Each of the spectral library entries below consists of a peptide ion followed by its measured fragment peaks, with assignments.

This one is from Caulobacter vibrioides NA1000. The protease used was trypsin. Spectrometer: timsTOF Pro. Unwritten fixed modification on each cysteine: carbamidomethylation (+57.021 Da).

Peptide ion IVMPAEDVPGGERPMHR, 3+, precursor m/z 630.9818
[
213.156:2 [b2]
299.171:2
299.182:1
344.054:1
344.196:2 [b3]
367.161:1
424.897:1
486.240:1
490.253:2
508.172:2
510.746:1
511.218:2
512.232:1 [int(PAEDV)]
517.925:1
518.761:1 [y9^2+]
538.780:1
540.276:3 [y4]
548.275:2
554.589:1
554.604:2
556.048:1
561.310:1
568.799:2
568.823:1
574.233:1
620.903:2
620.919:1
625.806:3 [y11^2+]
644.301:1
677.797:2
690.321:1 [y12^2+]
690.823:3
710.347:1
725.838:4 [y13^2+]
726.343:5 [y13^2+ 13C]
730.835:2
735.225:1
765.881:1
774.340:1
830.893:1 [y15-18^2+]
832.889:1
839.872:2
839.893:20 [y15^2+]
889.436:3 [y16^2+]
890.732:1
922.433:1 [y8-17]
1250.610:7 [y11]
1547.734:100 [y14]
1678.773:46 [y15]
1890.932:6 [parent]
]
Probability: 99%

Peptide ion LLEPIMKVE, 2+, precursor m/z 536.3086
[
199.177:9 [a2]
232.129:7
233.163:9
243.132:6
300.179:8
322.173:6
341.199:6
343.178:12
347.225:6
351.198:9
352.197:7
358.708:21 [y6^2+]
375.221:10 [y3]
376.215:7
381.173:7
399.182:6
400.186:7
417.187:8
428.259:30
430.241:7
437.169:8
454.224:7
463.215:8
467.208:7
470.266:9
470.281:13 [int(PIMK)]
481.183:7
482.528:9
488.246:8 [y4-18]
492.742:7
494.255:7
506.260:40 [y4]
512.263:21
514.187:9
514.765:8
526.804:13
527.298:14 [parent-18^2+]
530.279:28
541.347:37
549.213:8
569.351:22
599.319:7
607.323:27
615.348:6
617.309:10
617.366:8
619.358:15 [y5]
621.298:6
630.222:6
654.428:13
676.355:9
680.382:10
700.443:6
714.390:11
716.395:100 [y6]
716.454:8
732.402:15
755.478:30
758.362:7
781.411:6
827.429:16 [y7-18]
845.443:19 [y7]
868.422:10
870.505:37
]
Probability: 99%

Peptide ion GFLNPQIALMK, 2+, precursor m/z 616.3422
[
257.092:5
273.154:5
274.118:7
278.152:5 [y2]
284.144:6
300.171:5 [b3-18]
312.174:8
321.154:5
351.125:4
370.168:7
387.204:13
400.744:4 [y7^2+]
401.236:23
410.243:4
417.779:10
428.252:8
433.222:7
440.729:6
458.256:9
462.275:23 [y4]
471.152:4
475.331:5
500.279:5
512.246:7 [b5-17]
514.300:17 [y9^2+]
520.226:6
523.323:4 [int(PQIAL)]
536.247:5
538.794:8
551.297:7
554.264:6
555.309:8
572.322:5
575.357:5 [y5]
594.331:9
602.380:4
607.330:7
607.345:6 [parent-18^2+]
614.331:4
620.335:6
628.256:5
631.212:5
644.317:4
657.345:5 [b6]
659.401:6
667.734:6
686.386:7 [y6-17]
704.413:5
705.418:10
765.421:4
766.425:5
782.443:5
800.455:57
800.467:100 [y7]
803.474:13
805.465:5
852.433:5
914.462:7
915.512:52
925.528:4
926.472:5
957.507:4
988.576:4
1101.569:5
]
Probability: 98%

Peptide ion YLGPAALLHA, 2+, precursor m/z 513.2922
[
227.112:3 [y2]
228.113:4
228.139:2
247.139:3
249.157:27 [a2]
277.153:5 [b2]
313.212:3
334.166:3
340.194:3 [y3]
350.707:4
352.702:3
353.217:3 [int(PAAL)]
354.211:3
361.244:3
367.209:4
369.230:3
375.215:3 [y8^2+]
379.213:2
382.246:4
390.827:2
396.271:3
410.238:14
421.278:3
424.274:3
429.197:4
431.779:3
436.757:9
447.238:3
451.266:3
454.754:3
463.760:3
467.298:4
472.263:3
474.264:3
476.264:5
496.708:3
504.790:3
505.307:8
505.780:4
523.325:3
524.318:28 [y5]
539.327:7
548.301:2
575.338:14
585.317:2
587.322:3
595.346:16 [y6]
603.364:3
621.325:3
632.379:3
633.401:4
658.393:3
660.379:17
683.341:3
688.426:8
692.407:34 [y7]
731.413:3
749.427:100 [y8]
783.444:4
801.512:8
818.518:7
862.579:3
890.506:3
915.551:3
]
Probability: 99%

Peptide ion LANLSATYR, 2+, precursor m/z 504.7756
[
254.147:1
299.168:9 [b3]
321.152:2 [y2-17]
327.166:1
338.180:3 [y2]
351.163:2
378.173:1
384.256:2
394.247:1 [b4-18]
404.206:1 [y7-17^2+]
412.251:3 [b4]
422.199:3 [y3-17]
439.229:8 [y3]
510.265:25 [y4]
536.261:1
579.285:2 [y5-18]
580.269:1 [y5-17]
597.245:1
597.298:100 [y5]
599.319:1
607.282:2
658.331:1
666.355:1
693.380:2
710.382:33 [y6]
720.370:5
790.364:2
806.396:11
824.426:67 [y7]
824.472:2
835.392:6
851.434:1
878.437:11 [y8-17]
894.440:2
895.461:32 [y8]
905.430:5
]
Probability: 99%